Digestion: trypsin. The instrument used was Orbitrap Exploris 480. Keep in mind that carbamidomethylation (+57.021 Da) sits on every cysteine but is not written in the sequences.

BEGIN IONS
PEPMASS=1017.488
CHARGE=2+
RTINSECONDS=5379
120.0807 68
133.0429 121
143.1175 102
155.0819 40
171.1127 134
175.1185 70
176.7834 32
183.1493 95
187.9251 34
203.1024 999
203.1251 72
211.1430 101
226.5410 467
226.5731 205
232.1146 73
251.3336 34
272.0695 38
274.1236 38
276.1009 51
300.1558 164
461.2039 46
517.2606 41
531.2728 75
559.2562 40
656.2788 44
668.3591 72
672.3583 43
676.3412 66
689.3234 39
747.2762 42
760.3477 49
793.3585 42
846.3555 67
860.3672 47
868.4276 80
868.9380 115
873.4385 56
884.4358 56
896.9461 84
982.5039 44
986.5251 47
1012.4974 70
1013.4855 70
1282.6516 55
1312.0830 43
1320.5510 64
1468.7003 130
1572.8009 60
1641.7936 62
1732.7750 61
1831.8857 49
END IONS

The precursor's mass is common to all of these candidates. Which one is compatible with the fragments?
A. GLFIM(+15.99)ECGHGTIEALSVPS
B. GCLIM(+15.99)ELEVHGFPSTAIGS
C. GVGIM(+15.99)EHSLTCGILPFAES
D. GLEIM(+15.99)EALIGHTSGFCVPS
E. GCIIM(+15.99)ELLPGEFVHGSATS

The peptide is GLEIM(+15.99)EALIGHTSGFCVPS (D). Matches among the b and y ions: 4 for A, 0 for B, 0 for C, 10 for D and 1 for E.

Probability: 99%
Labelled peaks: immonium F = 120.0807, immonium C(cam) = 133.0429, a2 = 143.1175, b2 = 171.1127, y2 = 203.1024, b3 = 300.1558, internal IM(+15.99)EA = 461.2039, b6 = 689.3234, b7 = 760.3477, b8 = 873.4385, b9 = 986.5251, b15 = 1572.8009, b16 = 1732.7750, b17 = 1831.8857